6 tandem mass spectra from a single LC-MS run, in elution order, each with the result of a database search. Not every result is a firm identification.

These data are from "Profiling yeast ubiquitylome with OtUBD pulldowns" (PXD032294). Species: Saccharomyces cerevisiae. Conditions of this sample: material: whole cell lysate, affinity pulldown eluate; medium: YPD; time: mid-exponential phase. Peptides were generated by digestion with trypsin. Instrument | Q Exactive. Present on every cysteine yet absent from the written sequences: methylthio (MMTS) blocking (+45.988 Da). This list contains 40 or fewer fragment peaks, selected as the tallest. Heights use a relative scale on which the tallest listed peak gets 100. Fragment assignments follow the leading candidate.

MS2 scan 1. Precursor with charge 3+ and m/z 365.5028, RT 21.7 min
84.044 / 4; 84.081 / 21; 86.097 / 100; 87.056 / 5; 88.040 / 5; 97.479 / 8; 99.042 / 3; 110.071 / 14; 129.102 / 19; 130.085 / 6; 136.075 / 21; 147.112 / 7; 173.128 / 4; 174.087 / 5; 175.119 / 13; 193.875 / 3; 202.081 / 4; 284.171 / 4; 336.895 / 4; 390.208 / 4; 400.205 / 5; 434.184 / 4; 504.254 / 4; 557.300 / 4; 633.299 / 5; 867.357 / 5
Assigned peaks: {"84.044": "immonium E-H2O", "84.081": "immonium K-NH3", "86.097": "immonium L/I", "87.056": "immonium N", "110.071": "immonium H", "129.102": "y(1)-H2O", "130.085": "y(1)-NH3", "136.075": "immonium Y", "147.112": "y(1)", "174.087": "NS-CO internal", "202.081": "NS internal", "284.171": "y(2)", "434.184": "y(7)++", "504.254": "y(4)", "633.299": "y(5)", "867.357": "y(7)"}
Ranked matches:
* INSM[+15.9949]EGYHK [90%]
Matched intensity: 81%; Bond coverage: 5 of 8; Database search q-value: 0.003; Residues the ladder does not order: I1-N2, S3-M4, G6-Y7

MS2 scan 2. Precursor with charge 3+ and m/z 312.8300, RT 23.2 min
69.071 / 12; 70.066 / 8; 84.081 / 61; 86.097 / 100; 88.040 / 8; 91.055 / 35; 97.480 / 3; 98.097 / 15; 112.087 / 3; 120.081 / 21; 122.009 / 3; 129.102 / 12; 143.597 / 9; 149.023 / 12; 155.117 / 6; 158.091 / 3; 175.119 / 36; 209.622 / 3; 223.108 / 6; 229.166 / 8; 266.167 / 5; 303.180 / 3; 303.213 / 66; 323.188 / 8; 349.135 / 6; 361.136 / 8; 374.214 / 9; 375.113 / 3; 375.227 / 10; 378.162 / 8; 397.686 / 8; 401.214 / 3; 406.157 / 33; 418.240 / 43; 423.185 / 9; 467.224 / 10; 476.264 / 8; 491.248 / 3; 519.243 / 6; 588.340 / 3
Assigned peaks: nothing assigned
Ranked matches: unassigned

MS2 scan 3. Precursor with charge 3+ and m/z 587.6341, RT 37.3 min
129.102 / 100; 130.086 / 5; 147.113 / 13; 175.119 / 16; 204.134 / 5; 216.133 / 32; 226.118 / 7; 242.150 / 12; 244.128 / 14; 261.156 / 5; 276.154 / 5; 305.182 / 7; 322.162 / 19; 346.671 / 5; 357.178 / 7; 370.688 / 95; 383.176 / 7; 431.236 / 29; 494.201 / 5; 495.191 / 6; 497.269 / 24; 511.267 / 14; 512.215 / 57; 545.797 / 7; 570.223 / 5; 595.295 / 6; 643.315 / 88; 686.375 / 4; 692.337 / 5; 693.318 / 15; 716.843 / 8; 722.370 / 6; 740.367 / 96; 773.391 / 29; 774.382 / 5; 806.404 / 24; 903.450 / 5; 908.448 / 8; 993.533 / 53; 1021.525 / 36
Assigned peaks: nothing assigned
Ranked matches: unassigned

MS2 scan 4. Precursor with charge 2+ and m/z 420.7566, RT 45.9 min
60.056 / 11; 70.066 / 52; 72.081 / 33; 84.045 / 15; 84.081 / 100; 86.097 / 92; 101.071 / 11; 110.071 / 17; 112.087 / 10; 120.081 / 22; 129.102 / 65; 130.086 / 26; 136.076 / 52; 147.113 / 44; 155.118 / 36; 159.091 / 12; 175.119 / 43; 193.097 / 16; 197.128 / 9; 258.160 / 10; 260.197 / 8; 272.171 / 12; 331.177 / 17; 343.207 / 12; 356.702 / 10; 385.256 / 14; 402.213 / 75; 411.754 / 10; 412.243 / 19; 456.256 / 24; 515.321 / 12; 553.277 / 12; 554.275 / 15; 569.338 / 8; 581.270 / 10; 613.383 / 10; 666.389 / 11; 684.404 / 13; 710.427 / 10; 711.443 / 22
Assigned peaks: nothing assigned
Ranked matches: not identified

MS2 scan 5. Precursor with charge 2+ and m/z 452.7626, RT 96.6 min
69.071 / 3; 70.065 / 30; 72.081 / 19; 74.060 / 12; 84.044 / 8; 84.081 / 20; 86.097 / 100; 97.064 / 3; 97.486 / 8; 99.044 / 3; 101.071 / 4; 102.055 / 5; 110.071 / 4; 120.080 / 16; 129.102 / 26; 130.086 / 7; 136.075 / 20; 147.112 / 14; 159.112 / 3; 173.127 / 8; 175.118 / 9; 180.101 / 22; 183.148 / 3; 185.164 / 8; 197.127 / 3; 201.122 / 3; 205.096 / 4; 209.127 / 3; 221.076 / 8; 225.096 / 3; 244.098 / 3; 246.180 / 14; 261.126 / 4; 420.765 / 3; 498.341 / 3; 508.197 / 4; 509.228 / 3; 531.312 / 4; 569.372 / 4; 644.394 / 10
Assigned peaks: {"72.081": "immonium V", "84.081": "immonium K-NH3", "86.097": "immonium L/I", "129.102": "y(1)-H2O", "130.086": "y(1)-NH3", "147.112": "y(1)", "197.127": "b(2)-CH4SO", "246.180": "y(2)", "261.126": "b(2)", "420.765": "p-CH4SO++", "531.312": "y(5)", "644.394": "y(6)"}
Ranked matches:
* LM[+15.9949]LGLDVK [70%]
* none of these [30%]

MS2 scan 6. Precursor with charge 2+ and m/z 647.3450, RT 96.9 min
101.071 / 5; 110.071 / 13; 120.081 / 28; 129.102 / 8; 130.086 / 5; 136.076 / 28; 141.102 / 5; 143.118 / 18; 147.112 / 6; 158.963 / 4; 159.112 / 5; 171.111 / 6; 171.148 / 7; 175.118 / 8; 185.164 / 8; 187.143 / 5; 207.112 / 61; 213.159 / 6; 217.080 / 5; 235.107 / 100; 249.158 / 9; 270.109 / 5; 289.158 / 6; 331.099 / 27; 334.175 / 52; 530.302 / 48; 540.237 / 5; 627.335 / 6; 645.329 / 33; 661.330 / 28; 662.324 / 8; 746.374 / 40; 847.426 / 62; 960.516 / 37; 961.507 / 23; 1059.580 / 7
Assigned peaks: nothing assigned
Ranked matches: no peptide assigned